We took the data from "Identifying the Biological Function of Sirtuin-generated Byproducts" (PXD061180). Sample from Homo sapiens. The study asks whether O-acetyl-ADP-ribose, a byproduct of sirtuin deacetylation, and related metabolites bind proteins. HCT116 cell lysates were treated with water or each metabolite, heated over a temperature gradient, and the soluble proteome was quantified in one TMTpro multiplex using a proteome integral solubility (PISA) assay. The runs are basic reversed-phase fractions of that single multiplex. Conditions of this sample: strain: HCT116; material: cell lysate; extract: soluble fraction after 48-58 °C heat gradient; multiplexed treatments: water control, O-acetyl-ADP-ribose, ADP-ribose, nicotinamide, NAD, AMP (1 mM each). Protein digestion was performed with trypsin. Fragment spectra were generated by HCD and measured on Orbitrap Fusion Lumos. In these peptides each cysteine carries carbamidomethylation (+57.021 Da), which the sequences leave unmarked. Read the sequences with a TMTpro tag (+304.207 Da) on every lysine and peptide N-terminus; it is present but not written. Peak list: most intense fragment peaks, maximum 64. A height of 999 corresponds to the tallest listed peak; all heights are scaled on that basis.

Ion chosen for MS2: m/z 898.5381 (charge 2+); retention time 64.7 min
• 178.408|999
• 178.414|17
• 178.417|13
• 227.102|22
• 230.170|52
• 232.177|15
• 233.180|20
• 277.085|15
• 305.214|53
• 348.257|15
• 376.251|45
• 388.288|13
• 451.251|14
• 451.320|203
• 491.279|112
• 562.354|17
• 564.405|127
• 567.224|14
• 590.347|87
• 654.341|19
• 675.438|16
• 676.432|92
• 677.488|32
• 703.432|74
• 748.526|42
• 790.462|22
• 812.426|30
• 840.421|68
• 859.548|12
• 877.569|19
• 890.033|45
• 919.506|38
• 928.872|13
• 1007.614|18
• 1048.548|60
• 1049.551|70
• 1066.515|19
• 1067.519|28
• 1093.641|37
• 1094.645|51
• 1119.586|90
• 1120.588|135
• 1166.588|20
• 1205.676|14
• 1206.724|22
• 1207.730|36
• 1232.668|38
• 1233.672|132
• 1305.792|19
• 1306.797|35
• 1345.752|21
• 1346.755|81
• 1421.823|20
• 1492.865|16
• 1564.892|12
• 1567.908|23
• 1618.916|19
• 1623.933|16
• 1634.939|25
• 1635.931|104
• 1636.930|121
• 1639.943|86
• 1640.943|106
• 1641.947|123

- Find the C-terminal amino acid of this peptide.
  K = lysine.

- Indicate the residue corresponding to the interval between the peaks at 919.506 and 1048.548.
  The residue matching the gap of 129.042 is glutamate (E), residue mass 129.043.

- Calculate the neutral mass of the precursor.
  1795.062 Da, i.e. (m/z − 1.00728) × 2.

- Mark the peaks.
  whole tag = 305.214; a1 = 348.257; b1 = 376.251; y1 = 451.320; b2 = 491.279; a3 = 562.354; y2 = 564.405; b3 = 590.347; a4 = 675.438; y3 = 677.488; b4 = 703.432; y4 = 748.526; b5 = 790.462; y5 = 877.569; b6 = 919.506; b7 = 1048.548; b7+i = 1049.551; y7 = 1093.641; b8 = 1119.586; y8 = 1206.724; b9 = 1232.668; y9 = 1305.792; b10 = 1345.752

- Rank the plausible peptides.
  ADVLSEEAILK [99%]

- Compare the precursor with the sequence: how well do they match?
  The computed m/z is 898.5367; the error is therefore +1.6 ppm.

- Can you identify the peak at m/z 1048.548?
  m/z 1048.548: b7, the first 7 residues (ADVLSEE), charge 1+.

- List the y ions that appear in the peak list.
  y1, y2, y3, y4, y5, y7, y8 and y9.